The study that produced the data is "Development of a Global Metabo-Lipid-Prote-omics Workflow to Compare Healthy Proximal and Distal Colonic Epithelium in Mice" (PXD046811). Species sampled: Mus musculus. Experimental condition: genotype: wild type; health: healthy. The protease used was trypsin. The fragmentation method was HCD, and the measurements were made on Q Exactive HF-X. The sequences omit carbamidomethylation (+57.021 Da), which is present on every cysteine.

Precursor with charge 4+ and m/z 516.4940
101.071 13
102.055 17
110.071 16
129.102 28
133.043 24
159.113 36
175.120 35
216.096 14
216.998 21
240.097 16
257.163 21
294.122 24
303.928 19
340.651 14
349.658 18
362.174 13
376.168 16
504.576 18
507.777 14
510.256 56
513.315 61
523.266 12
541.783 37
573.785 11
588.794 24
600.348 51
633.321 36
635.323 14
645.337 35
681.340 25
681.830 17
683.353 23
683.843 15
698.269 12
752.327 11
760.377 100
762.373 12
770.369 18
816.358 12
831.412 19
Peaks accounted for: 175.12 = y1, 633.32 = y5, 541.78 = y9²⁺, 683.35 = y11²⁺, 698.27 = b6, 101.07 = immonium Q, 110.07 = immonium H, 133.04 = immonium C(cam)
Ranked matches: {"SGHQCQPWALQHPHSHR": "90%"}
Elemental formula: C88H127N33O24S
Precursor error: +0.8 ppm
Share of listed intensity explained: 20%
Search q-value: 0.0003
From protein: Tyrosine-protein kinase transmembrane receptor ROR2 (Ror2, Q9Z138)
Position in protein: 333-349
Neutral mass: 2061.947 Da